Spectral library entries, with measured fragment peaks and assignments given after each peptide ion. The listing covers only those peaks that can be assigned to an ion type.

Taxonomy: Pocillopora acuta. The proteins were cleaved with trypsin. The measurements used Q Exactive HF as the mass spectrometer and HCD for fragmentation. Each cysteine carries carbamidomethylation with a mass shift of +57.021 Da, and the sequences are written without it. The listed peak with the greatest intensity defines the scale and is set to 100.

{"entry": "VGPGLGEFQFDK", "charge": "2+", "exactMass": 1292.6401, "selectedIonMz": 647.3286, "Mz": [101.071,102.055,120.081,127.087,129.102,130.086,143.118,147.113,155.081,157.097,171.113,187.071,212.103,254.149,262.140,268.166,276.132,325.187,396.260,409.208,424.256,520.241,537.267,569.282,597.791,638.321,684.336,813.373,870.398,983.480,1040.504,1137.559,1194.587], "int": [12,16,81,21,86,20,9,37,50,9,8,8,25,11,16,15,8,20,18,23,8,8,11,82,12,8,27,11,100,24,62,11,9], "ion": ["imm Q","imm E","imm F","internal-GP-28","a2","y1-17","internal-GL-28","y1","internal-GP","b2","internal-GL","internal-GE","internal-GPG","b3","y2","internal-PGL","internal-FQ","internal-GPGL","a5","y3","b5","y4-17","y4","y10^2","y11^2","precursor-18^2","y5","y6","y7","y8","y9","y10","y11"]}
Estimated confidence: 99%

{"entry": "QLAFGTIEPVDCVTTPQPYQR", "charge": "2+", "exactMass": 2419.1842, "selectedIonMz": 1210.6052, "Mz": [175.119,197.128,214.155,242.150,300.155,313.187,563.294,600.317,601.302,713.404,771.376,788.405,842.441,843.428,889.456,990.500,1089.572,1201.592,1249.603,1364.625,1560.750,1671.782,1689.790,1802.879,1903.939,1960.953,2108.029], "int": [11,6,6,16,15,21,23,9,10,7,6,48,9,6,15,17,6,18,23,14,100,10,43,17,7,18,8], "ion": ["y1","internal-PV","a2","b2","internal-TTP","b3","y4","b6-18","b6-17","b7-18","y6-17","y6","b8-18","b8-17","y7","y8","y9","precursor-18^2","y10","y11","y13","y14-18","y14","y15","y16","y17","y18"]}
Estimated confidence: 90%